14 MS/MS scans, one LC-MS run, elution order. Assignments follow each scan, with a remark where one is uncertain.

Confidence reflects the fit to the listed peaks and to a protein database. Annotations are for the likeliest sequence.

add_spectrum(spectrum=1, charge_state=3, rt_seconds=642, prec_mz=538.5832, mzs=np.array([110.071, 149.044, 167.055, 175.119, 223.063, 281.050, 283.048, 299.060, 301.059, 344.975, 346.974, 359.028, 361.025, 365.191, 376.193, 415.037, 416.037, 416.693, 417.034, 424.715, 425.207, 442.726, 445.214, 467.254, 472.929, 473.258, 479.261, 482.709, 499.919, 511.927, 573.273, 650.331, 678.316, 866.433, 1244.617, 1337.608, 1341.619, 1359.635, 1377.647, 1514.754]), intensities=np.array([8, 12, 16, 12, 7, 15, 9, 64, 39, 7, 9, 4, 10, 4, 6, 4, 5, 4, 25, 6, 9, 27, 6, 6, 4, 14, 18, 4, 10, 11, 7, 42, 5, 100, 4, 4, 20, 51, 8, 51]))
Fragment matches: 175.12: y1, 376.19: y4, 482.71: y8++, 650.33: b3, 445.21: y5-H3PO4, 573.27: y6-H3PO4, 365.19: y7-H3PO4++, 866.43: y8-H3PO4, 110.07: immonium H
Top hit: (tmtpro)-TEDHRQS(ph)GSGR - probable
Backbone bonds with an ion: 3 of 10

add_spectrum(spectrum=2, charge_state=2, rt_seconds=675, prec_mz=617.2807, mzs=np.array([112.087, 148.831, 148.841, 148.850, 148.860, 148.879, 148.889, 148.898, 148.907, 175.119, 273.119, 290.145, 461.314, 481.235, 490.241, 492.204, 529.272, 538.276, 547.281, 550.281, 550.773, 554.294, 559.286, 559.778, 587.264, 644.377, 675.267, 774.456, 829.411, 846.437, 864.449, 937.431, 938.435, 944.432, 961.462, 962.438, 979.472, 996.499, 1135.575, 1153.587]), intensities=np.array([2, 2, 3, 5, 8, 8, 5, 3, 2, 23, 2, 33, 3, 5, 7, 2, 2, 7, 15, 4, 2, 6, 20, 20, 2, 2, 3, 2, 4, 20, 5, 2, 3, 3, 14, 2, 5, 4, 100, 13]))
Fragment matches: 175.12: y1, 290.15: y2, 492.20: y4, 461.31: b1, 273.12: y2-NH3, 675.27: y7-H3PO4, 644.38: b4-H3PO4, 846.44: b6-H3PO4, 961.46: b7-H3PO4, 481.24: b7-H3PO4++, 112.09: immonium R-NH3
Top hit: (tmtpro)-RGGS(ph)SDDR - probable
Backbone bonds with an ion: 4 of 7

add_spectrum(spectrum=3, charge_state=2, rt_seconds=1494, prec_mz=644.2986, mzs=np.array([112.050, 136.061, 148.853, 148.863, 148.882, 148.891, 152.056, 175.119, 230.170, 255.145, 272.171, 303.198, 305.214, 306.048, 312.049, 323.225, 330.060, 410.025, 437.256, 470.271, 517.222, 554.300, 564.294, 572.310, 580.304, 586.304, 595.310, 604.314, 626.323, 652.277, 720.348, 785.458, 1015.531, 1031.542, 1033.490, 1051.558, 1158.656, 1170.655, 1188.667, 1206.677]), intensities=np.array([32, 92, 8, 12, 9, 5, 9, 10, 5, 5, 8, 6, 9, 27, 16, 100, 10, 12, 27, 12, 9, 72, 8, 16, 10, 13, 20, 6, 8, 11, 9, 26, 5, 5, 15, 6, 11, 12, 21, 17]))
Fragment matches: 175.12: y1, 272.17: y2, 470.27: y4, 564.29: b3, 255.15: y2-NH3, 626.32: y6-H3PO4, 720.35: b5-H3PO4, 595.31: precursor-H3PO4++, 305.21: tag ion
Top hit: (tmtpro)-GSDSS(ph)PTPR - likely / (tmtpro)-GSDS(ph)SPTPR - unlikely

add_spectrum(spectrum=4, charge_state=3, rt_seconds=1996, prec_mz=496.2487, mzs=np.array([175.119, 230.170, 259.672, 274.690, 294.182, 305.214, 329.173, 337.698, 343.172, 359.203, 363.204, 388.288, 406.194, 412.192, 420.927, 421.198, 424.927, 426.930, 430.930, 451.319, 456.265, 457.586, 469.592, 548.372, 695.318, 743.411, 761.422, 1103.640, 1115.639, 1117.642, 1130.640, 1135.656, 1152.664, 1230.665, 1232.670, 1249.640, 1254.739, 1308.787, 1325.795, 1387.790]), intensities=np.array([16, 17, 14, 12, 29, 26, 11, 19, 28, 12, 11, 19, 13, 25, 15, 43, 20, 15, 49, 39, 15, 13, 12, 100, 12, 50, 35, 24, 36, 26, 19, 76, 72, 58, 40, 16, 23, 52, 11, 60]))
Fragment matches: 451.32: y1, 548.37: y2, 274.69: y2++, 259.67: b2++, 343.17: b3++, 294.18: b3-H3PO4++, 337.70: b4-H3PO4++, 421.20: b5-H3PO4++, 305.21: tag ion
Top hit: (tmtpro)-GRS(ph)SS(ph)PK(tmtpro) - possible

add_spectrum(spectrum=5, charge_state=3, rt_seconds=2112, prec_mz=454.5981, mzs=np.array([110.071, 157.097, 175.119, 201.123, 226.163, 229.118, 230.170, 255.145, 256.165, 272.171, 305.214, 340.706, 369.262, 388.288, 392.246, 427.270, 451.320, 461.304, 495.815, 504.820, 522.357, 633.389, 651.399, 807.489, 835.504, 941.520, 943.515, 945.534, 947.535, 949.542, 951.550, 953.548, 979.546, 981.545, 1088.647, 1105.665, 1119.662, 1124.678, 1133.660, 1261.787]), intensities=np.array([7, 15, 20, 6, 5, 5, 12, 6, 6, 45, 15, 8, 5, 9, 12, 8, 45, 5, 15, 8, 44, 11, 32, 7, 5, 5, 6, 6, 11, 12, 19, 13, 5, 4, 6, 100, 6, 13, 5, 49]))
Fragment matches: none
Top hit: unassigned

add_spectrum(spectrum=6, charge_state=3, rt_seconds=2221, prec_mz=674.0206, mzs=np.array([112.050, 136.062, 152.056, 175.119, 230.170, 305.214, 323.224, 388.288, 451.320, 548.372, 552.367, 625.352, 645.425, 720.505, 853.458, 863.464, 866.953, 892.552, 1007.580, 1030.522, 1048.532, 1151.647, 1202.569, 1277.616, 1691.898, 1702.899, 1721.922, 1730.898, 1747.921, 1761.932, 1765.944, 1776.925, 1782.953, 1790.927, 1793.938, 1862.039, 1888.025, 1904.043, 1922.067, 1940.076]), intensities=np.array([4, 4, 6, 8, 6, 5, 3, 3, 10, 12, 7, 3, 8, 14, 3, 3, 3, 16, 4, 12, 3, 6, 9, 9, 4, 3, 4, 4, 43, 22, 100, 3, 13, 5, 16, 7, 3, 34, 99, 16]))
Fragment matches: 175.12: y1, 720.51: y3, 892.55: y5, 1007.58: y6, 1030.52: b7-H3PO4, 1202.57: b9-H3PO4, 305.21: tag ion
Top hit: (tmtpro)-ARAS(ph)NEDGDIK(tmtpro)R - probable
Backbone bonds with an ion: 4 of 11

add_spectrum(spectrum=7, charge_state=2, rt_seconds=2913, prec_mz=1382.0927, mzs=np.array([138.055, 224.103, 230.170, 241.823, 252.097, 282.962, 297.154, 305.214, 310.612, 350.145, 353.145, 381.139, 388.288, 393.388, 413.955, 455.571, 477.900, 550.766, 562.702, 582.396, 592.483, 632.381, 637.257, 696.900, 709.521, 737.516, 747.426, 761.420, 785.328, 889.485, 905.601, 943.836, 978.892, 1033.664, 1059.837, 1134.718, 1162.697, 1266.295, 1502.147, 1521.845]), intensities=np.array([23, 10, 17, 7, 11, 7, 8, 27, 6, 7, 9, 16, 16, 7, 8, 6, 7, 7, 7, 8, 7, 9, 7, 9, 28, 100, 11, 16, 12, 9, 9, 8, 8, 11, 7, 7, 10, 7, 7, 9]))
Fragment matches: 737.52: b1, 905.60: b3, 1033.66: b4, 1162.70: b5, 1521.85: b8, 709.52: a1, 1134.72: a5, 297.15: int. PAQ, 305.21: tag ion
Top hit: (tmtpro)-K(tmtpro)PAQETEETSS(ph)QES(ph)AEED - unlikely / (tmtpro)-K(tmtpro)PAQETEETS(ph)SQES(ph)AEED - unlikely / (tmtpro)-K(tmtpro)PAQETEETS(ph)S(ph)QESAEED - unlikely / (tmtpro)-K(tmtpro)PAQETEET(ph)SSQES(ph)AEED - unlikely

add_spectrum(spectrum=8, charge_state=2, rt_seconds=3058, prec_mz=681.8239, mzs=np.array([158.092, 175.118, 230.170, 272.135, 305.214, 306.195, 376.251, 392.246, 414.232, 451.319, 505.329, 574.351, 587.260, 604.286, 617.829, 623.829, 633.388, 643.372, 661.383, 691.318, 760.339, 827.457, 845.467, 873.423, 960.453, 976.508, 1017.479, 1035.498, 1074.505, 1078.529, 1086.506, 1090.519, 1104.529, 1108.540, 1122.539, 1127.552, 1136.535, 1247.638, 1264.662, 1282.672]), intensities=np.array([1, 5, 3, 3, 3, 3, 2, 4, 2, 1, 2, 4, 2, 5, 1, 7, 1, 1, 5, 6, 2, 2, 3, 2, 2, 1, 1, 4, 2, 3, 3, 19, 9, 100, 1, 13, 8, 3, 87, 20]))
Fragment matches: 175.12: y1, 604.29: y5, 691.32: y6, 392.25: b1, 505.33: b2, 158.09: y1-NH3, 272.14: y2-NH3, 587.26: y5-NH3, 760.34: y7-H3PO4, 873.42: y8-H3PO4, 574.35: b3-H3PO4, 661.38: b4-H3PO4, 845.47: b6-H3PO4, 976.51: b7-H3PO4, 305.21: tag ion
Top hit: (tmtpro)-SIS(ph)SPSMNR - probable
Backbone bonds with an ion: 5 of 8

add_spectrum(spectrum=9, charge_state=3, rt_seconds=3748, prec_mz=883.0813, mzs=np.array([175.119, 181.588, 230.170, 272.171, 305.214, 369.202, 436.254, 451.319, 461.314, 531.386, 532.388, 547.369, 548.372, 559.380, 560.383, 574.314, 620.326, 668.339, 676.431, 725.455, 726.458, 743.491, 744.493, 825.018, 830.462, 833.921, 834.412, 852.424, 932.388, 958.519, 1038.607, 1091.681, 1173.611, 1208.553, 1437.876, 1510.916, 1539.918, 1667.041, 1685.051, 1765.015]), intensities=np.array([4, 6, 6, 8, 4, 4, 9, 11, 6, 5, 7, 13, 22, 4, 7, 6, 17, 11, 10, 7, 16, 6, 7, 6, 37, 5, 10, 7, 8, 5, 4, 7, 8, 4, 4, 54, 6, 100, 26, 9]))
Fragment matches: 175.12: y1, 272.17: y2, 620.33: y5, 830.46: y7, 958.52: y8, 1173.61: y10, 436.25: b1, 668.34: b3-H3PO4, 852.42: b5-H3PO4, 932.39: b5-H2O, 1208.55: b9-H3PO4, 305.21: tag ion
Top hit: (tmtpro)-MYS(ph)PSPSDGPASQQPLPNHPR - probable
Backbone bonds with an ion: 7 of 20

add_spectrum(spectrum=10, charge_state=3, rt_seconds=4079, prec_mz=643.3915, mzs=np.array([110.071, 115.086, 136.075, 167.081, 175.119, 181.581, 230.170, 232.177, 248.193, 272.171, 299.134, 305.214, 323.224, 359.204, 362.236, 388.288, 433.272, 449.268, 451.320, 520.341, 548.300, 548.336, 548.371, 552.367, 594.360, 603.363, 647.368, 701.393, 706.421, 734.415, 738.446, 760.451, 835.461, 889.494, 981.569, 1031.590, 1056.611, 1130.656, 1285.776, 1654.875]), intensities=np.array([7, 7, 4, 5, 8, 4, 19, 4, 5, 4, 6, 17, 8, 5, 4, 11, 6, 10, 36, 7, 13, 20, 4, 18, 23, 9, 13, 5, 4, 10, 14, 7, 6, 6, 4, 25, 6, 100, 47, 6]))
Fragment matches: none
Top hit: unidentified

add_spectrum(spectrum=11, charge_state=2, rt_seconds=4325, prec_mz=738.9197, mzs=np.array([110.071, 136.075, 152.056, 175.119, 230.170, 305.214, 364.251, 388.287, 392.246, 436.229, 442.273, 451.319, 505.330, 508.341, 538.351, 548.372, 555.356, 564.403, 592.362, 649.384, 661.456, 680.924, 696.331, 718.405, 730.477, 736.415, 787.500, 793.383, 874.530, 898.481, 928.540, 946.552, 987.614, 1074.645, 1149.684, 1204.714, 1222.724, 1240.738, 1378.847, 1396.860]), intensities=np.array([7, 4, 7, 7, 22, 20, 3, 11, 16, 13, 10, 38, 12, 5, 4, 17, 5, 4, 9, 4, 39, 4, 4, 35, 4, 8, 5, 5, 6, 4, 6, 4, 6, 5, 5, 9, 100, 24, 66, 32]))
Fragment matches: 451.32: y1, 508.34: y2, 392.25: b1, 505.33: b2, 592.36: b3, 787.50: y5-H3PO4, 874.53: y6-H3PO4, 987.61: y7-H3PO4, 928.54: b7-H3PO4, 364.25: a1, 305.21: tag ion
Top hit: (tmtpro)-SLSLS(ph)PGK(tmtpro) - likely

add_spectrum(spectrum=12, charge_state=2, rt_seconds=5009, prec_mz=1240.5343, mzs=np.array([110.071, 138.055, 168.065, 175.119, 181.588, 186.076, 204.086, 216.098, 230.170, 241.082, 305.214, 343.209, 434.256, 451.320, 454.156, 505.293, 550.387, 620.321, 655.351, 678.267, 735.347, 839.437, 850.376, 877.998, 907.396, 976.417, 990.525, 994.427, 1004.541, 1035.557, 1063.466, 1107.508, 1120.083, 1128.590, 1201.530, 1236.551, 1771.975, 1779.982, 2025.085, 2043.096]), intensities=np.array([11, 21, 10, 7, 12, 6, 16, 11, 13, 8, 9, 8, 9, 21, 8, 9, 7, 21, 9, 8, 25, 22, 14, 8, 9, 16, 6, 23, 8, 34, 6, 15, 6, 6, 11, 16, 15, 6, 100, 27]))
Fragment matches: none
Top hit: no peptide assigned

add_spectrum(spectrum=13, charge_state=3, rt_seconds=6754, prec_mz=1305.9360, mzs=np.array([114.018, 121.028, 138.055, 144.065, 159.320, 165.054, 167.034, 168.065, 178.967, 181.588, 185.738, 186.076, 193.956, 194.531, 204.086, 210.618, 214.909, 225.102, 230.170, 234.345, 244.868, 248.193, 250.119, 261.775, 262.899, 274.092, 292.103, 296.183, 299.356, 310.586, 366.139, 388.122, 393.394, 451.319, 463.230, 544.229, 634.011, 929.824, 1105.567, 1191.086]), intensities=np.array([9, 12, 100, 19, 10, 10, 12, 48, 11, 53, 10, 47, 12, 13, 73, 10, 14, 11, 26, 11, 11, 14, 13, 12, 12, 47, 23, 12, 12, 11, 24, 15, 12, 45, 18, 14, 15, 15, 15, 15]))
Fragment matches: none
Top hit: none found

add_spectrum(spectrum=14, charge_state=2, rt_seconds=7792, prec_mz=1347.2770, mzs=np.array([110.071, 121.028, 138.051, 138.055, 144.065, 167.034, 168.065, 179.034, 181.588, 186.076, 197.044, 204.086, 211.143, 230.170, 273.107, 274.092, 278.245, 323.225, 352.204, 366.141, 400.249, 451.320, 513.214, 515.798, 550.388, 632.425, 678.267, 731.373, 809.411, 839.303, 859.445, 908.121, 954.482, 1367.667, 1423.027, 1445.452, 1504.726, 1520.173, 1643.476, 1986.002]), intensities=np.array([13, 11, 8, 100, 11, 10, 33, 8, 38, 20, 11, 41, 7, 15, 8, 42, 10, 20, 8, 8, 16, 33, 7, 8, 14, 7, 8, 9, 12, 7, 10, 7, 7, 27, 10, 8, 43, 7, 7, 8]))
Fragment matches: none
Top hit: no peptide assigned

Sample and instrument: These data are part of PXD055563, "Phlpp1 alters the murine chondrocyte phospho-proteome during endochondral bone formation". The sample derives from Mus musculus. Experimental condition: material: chondrocytes; extract: phosphopeptide enriched (Fe-NTA); fraction: 04. Enzymatic digestion was performed using trypsin. The spectra were recorded on Orbitrap Fusion Lumos.